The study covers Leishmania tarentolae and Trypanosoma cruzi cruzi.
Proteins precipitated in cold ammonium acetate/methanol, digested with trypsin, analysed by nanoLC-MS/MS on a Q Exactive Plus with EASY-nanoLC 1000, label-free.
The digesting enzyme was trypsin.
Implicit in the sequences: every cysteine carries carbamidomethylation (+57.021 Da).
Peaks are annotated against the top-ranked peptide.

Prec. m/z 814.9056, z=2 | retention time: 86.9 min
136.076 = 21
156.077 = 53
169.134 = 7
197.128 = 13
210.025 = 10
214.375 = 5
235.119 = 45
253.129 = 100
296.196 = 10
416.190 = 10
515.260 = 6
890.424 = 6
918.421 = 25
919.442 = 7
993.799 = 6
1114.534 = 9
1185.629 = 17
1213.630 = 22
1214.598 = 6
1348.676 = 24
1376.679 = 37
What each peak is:
156.077 y(1)
253.129 y(2)
416.190 y(3)
515.260 y(4)
918.421 b(9)
1114.534 b(11)
1213.630 b(12)
1376.679 b(13)
235.119 y(2)-H2O
1348.676 a(13)
169.134 VP-CO internal
197.128 VP internal
296.196 VPV internal
136.076 immonium Y
Candidate: RTMMGANGVPVVYPH - 90%
Molecular formula: C71H113N21O19S2; Calculated mass: 1627.7963 Da; Backbone bonds with an ion: 5 of 14; Protein match: Phosphatidylethanolamine-binding protein (LtaPh_3218800, A0A640KQW7); Position in protein: 551-565; Organism: Leishmania tarentolae; Residues whose order the peaks leave open: R1-V9, P10-V11